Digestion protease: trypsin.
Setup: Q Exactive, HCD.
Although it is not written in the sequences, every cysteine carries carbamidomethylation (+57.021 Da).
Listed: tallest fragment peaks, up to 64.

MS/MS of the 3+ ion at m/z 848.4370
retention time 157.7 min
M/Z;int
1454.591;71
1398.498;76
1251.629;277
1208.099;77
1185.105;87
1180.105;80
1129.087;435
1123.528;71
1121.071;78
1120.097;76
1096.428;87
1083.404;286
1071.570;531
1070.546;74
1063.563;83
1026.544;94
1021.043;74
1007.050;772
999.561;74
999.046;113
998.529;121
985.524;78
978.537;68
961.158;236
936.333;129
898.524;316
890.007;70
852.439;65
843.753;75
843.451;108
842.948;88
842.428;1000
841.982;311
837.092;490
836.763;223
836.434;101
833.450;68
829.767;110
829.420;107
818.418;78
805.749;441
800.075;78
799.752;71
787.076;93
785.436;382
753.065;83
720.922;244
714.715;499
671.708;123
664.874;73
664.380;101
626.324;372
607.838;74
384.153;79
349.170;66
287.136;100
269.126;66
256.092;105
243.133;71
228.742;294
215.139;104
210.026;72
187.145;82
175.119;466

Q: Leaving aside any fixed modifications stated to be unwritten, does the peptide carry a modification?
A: None.

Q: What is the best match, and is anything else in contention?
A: GAGTDEGCLIEILASRTPEEIRR (0.99)

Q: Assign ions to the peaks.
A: 842.428 precursor-H2O 3+; 1007.050 y17 2+; 1071.570 y18 2+; 175.119 y1; 805.749 y21 3+; 1129.087 y19 2+; 785.436 y13 2+; 898.524 y15 2+; 841.982 y14 2+; 720.922 y12 2+; 998.529 y17-NH3 2+; 215.139 internal-IE-CO; 664.380 y11 2+; 287.136 b4; 1185.105 b22 2+; 384.153 b5-H2O; 1120.097 y19-H2O 2+; 607.838 y10 2+; 243.133 internal-IE; 890.007 y15-NH3 2+; 978.537 y16 2+; 269.126 b4-H2O